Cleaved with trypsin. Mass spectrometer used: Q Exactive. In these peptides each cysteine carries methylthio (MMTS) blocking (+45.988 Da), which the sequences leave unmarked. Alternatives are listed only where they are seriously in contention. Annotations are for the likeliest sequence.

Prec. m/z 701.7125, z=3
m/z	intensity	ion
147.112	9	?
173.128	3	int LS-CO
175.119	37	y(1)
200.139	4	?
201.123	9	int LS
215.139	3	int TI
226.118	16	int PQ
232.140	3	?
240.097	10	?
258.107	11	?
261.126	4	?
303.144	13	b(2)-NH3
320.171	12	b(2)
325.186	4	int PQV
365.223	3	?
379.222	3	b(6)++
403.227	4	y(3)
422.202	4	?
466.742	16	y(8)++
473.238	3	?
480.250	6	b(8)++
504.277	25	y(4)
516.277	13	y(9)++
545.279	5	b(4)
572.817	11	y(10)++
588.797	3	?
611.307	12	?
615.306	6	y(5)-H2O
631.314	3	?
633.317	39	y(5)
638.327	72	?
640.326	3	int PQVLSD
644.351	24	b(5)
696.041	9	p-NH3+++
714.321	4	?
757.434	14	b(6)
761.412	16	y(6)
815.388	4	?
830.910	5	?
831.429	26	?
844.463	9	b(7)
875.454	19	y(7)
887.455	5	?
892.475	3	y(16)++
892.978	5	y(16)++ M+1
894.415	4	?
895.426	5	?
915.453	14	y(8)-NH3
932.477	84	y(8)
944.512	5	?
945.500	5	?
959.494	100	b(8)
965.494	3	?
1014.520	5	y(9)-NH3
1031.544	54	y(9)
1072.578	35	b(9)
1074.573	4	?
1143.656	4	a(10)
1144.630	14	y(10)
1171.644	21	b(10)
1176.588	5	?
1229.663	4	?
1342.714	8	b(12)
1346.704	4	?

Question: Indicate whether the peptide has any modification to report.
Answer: No, nothing to report.

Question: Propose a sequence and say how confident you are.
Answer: YRPQVLSDIVGNKETIDR, 99%